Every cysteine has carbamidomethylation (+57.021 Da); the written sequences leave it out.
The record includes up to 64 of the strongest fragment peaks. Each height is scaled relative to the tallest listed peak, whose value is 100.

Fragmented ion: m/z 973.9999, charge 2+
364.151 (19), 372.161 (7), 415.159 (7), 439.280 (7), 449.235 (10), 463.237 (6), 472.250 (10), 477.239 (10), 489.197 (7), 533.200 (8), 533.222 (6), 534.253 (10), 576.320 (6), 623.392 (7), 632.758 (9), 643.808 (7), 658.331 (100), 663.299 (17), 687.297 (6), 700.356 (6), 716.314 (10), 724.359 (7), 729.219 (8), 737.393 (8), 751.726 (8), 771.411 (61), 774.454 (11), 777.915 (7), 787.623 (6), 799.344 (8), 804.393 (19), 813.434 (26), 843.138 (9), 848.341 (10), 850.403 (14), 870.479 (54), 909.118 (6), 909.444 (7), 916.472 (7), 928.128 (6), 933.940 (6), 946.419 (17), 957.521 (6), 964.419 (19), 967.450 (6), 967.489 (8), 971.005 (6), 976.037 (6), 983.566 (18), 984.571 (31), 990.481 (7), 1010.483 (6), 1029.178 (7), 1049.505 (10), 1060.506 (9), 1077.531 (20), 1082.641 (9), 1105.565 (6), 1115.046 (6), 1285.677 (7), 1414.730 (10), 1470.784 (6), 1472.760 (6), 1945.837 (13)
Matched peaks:
  472.250 y4
  658.331 y5 +W
  771.411 y6 +I
  870.479 y7 +V
  983.566 y8 +I
  1082.641 y9 +V
  1470.784 y13
  364.151 b3 +FTD
  477.239 b4 +I
  534.253 b5 +G
  663.299 b6 +E
  964.419 b9 +DSV
  946.419 b9-H2O
Interpretation: FTDIGEDSVIVIWEAPR
Posterior probability: 0.99
PTMs: none
Chemical formula: C89H135N21O28
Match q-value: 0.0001
Observed mass: 1945.985 Da

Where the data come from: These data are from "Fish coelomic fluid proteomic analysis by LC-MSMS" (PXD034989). The proteins were cleaved with trypsin. Note that the instrument was timsTOF Pro.